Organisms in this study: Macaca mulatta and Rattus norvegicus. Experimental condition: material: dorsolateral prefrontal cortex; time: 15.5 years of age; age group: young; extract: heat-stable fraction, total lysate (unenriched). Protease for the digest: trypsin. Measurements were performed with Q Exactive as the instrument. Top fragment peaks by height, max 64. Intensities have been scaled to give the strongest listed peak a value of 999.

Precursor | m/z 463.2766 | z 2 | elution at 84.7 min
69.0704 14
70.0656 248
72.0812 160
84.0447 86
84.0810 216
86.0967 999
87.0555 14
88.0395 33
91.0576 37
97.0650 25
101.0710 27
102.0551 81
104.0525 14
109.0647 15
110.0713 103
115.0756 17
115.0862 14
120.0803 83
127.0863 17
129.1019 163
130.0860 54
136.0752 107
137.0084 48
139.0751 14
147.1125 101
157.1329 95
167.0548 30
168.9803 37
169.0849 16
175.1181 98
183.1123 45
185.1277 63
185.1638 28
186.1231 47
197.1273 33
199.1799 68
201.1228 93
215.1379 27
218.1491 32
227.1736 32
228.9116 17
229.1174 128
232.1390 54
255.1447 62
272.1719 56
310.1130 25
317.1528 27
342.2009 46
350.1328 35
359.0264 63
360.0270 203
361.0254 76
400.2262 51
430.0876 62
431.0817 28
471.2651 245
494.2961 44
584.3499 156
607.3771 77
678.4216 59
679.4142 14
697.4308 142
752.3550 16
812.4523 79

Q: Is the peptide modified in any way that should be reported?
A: No, none to report.

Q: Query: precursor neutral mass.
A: Taking the proton mass 1.00728 off the m/z and then multiplying by 2 gives 924.539 Da.

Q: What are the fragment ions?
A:
mz,ion
175.1181,y1 +R
272.1719,y2 +P
400.2262,y3 +Q
471.2651,y4 +A
584.3499,y5 +L
697.4308,y6 +L
812.4523,y7 +D
229.1174,b2 +ID
342.2009,b3 +L
255.1447,y2-NH3
201.1228,a2
157.1329,int LA-CO
185.1277,int LA
199.1799,int LL-CO
227.1736,int LL
70.0656,P immonium
84.0447,Q-NH3 immonium
86.0967,L/I immonium
88.0395,D immonium
101.0710,Q immonium

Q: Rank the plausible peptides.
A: IDLLAQPR
Chance of being right: 0.99

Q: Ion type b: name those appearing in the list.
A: b2 and b3.

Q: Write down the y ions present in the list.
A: y1, y2, y3, y4, y5, y6 and y7.